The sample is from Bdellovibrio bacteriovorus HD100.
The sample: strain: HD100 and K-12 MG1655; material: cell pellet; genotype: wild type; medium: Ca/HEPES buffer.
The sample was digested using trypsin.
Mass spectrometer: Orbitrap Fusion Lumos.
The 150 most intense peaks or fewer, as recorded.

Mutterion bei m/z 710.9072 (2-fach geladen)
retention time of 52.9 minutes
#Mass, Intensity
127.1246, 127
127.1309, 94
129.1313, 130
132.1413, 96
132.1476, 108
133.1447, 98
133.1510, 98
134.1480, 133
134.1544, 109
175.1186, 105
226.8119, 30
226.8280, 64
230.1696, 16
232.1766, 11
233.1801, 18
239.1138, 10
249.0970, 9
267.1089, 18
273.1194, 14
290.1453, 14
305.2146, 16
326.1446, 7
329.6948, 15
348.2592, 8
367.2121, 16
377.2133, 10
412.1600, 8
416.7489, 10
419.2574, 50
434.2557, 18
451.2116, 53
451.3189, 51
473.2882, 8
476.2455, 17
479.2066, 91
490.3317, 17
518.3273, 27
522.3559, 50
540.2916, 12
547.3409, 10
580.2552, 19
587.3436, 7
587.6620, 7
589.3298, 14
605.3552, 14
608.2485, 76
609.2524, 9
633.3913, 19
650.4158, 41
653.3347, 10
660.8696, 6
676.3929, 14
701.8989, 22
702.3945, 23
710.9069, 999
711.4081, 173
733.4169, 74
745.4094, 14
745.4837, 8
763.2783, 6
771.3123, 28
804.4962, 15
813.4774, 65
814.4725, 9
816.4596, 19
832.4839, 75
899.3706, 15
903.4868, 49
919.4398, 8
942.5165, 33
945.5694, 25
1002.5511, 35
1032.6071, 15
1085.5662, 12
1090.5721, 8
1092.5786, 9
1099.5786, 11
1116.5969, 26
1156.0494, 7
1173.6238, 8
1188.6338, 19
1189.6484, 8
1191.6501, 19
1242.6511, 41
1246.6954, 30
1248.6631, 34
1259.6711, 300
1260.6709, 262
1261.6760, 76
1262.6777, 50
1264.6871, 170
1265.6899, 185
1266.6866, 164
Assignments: reporter ion = 127.1246, reporter ion = 127.1309, reporter ion = 129.1313, reporter ion = 132.1413, reporter ion = 132.1476, reporter ion = 133.1447, reporter ion = 133.1510, reporter ion = 134.1480, reporter ion = 134.1544, y1 = 175.1186, y2-NH3 = 273.1194, y2 = 290.1453, whole tag = 305.2146, b1 = 419.2574, y4 = 476.2455, a2 = 490.3317, b2 = 518.3273, b3-H2O = 587.3436, y5 = 589.3298, b3 = 605.3552, b4 = 676.3929, parent-H2O 2+ = 701.8989, parent-NH3 2+ = 702.3945, parent 2+ = 710.9069, parent 2+ iso1 = 711.4081, b5 = 733.4169, y8 = 816.4596, b6 = 832.4839, y9 = 903.4868, b7 = 945.5694, y10 = 1002.5511, b8 = 1032.6071, b10 = 1246.6954
Candidate: (tmtpro)-NVSAGVISVDR
Posterior probability: 0.99
Modifications: a TMTpro tag on the N-terminus | Chemical formula: C54[13C]7H106N16[15N]2O20 | Monoisotopic mass: 1419.8006 Da | Mass error: -0.6 ppm | Bonds covered: 10 of 10 | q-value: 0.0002 | Observed mass: 1419.800 Da | Order not shown by the fragments: none